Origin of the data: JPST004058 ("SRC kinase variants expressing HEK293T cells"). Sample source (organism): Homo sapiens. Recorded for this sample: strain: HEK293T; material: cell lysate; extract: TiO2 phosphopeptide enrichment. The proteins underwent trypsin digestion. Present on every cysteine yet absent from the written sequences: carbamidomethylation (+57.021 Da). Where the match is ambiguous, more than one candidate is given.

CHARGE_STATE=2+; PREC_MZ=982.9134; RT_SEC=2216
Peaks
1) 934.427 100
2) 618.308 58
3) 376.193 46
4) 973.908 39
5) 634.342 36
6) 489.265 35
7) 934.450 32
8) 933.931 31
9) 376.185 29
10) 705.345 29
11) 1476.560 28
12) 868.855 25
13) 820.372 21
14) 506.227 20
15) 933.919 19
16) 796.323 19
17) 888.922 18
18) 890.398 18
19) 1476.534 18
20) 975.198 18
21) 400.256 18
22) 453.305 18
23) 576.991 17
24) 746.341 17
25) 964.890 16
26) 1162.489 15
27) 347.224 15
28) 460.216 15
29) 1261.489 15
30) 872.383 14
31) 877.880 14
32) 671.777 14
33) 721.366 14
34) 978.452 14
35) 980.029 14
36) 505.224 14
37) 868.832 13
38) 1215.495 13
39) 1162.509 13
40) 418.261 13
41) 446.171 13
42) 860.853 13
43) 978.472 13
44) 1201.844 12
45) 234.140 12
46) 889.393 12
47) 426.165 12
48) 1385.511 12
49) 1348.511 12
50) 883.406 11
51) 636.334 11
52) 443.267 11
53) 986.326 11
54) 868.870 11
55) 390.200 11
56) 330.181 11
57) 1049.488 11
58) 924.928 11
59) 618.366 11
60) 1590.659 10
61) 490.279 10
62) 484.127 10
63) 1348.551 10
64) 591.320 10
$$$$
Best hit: LDFIESDS[+79.9663]PCSSEALSK 98%
Modified residues: phosphorylation on S8
Chemical formula: C79H126N19O35PS
Monoisotopic mass: 1963.8122 Da
Precursor mass error: +0.0 ppm
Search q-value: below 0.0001
From protein: Eukaryotic translation initiation factor 4 gamma 3 (EIF4G3, O43432)
Protein's organism: Homo sapiens
Precursor neutral mass: 1963.812 Da
Peak labels: 234.140 is y2 +SK; 347.224 is y3 +L; 418.261 is y4 +A; 634.342 is y6 +SE; 721.366 is y7 +S; 978.452 is y9 +PC; 1476.560 is y13; 868.855 is y15++ +FI; 376.185 is b3 +LDF; 489.265 is b4 +I; 618.308 is b5 +E; 705.345 is b6 +S; 820.372 is b7 +D; 400.256 is y4-H2O; 1162.509 is y11-H3PO4; 746.341 is y14-H3PO4++; 889.393 is b8-H3PO4; 933.931 is precursor-H3PO4++; 973.908 is precursor-H2O++; 390.200 is int(FIE); 505.224 is int(DFIE)